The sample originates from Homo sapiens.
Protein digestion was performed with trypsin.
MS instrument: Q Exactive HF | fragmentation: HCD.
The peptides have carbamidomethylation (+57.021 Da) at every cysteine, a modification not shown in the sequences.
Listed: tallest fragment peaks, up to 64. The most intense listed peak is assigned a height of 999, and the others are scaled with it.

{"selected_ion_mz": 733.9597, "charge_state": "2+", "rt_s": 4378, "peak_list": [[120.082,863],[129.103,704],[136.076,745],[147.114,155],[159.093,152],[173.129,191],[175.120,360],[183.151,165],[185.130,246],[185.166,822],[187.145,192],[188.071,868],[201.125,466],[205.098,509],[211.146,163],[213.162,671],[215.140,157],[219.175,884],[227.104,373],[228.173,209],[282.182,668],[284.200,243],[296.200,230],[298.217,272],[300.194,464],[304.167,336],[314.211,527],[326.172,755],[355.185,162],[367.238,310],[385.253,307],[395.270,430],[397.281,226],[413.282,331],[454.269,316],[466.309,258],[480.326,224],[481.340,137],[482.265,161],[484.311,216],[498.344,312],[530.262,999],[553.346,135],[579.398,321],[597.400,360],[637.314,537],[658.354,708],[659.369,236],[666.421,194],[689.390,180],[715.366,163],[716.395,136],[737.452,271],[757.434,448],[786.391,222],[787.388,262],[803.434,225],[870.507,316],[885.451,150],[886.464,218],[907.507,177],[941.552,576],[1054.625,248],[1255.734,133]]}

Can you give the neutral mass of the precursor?
Neutral mass = 2 × (m/z − 1.00728) = 1465.905 Da.

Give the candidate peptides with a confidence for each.
1. VLSLLALVKPEVW 0.99

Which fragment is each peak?
159.093 immonium W, 185.166 a2, 205.098 y1, 213.162 b2, 282.182 b3-H2O, 284.200 ALV internal, 296.200 LSL-H2O internal, 300.194 b3, 304.167 y2, 314.211 LSL internal, 326.172 PEV internal, 395.270 b4-H2O, 397.281 LALV internal, 413.282 b4, 454.269 VKPE internal, 530.262 y4, 597.400 b6, 658.354 y5, 757.434 y6, 870.507 y7, 941.552 y8, 1054.625 y9

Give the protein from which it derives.
Proteasome activator complex subunit 2 (PSME2, Q9UL46), residues 100 to 112.

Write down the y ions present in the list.
y1, y2, y4, y5, y6, y7, y8 and y9.